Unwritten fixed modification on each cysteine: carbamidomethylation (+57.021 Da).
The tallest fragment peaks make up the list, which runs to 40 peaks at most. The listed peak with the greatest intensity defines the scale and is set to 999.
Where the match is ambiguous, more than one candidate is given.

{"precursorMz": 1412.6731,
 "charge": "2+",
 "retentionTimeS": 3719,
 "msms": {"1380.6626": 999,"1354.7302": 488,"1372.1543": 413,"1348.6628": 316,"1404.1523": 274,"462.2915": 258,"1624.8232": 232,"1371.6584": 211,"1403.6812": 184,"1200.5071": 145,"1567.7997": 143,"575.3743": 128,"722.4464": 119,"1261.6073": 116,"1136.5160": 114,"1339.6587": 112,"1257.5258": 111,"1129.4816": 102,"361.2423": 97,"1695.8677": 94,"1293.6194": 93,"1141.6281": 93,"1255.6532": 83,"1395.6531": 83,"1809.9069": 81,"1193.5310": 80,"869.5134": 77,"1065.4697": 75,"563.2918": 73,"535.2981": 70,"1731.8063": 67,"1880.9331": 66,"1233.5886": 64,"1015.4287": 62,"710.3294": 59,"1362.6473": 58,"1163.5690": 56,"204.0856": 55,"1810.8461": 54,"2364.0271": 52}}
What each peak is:
mz,ion
361.2423,y(3) +TIK
462.2915,y(4) +T
575.3743,y(5) +I
722.4464,y(6) +F
869.5134,y(7) +F
1141.6281,y(10) +GSQ
1255.6532,y(11) +N
1567.7997,y(14) +PNT
1624.8232,y(15) +G
1695.8677,y(16) +A
1809.9069,y(17) +N
1880.9331,y(18) +A
1293.6194,y(25)^2+
563.2918,b(6)
710.3294,b(7) +M[Oxidation]
1015.4287,b(10) +SM[Oxidation]A
1129.4816,b(11) +N
1200.5071,b(12) +A
1257.5258,b(13) +G
1065.4697,b(11)-64
1136.5160,b(12)-64
1193.5310,b(13)-64
535.2981,a(6)
1380.6626,precursor-64^2+
1403.6812,precursor-18^2+
1404.1523,precursor-17^2+
Best candidate: HTGPGIM[Oxidation]SM[Oxidation]ANAGPNTNGSQFFITTIK (confidence 99%)
Elemental formula: C121H190N34O40S2
Protein: Peptidyl-prolyl cis-trans isomerase (100114083, K7IM71)

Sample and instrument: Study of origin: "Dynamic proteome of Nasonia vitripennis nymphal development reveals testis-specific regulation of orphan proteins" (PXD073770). Species of origin: Nasonia vitripennis. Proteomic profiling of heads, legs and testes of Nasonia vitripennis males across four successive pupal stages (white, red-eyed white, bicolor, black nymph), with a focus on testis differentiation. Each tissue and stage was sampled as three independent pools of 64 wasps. The protease here was trypsin. MS instrument: Q Exactive HF.